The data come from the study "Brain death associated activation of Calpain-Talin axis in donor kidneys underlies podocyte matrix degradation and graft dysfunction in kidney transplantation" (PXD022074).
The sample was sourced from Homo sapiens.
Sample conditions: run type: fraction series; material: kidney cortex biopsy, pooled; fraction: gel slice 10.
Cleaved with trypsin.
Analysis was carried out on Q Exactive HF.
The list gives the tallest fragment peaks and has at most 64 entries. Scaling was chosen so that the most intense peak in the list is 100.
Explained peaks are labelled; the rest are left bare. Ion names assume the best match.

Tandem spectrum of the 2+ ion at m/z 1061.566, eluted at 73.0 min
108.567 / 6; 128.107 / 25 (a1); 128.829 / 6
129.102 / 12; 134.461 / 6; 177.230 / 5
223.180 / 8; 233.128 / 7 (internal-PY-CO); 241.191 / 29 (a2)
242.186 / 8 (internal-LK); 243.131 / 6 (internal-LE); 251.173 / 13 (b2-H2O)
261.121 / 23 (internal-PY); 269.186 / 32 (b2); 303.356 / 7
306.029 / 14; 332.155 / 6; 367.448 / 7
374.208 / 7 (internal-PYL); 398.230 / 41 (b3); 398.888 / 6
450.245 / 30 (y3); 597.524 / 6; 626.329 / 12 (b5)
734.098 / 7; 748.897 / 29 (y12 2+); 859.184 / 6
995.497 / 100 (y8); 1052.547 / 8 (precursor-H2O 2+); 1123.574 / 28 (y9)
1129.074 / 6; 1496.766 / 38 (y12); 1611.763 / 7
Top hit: (ac)-LLEIDPYLKPYAVDFQR, 35%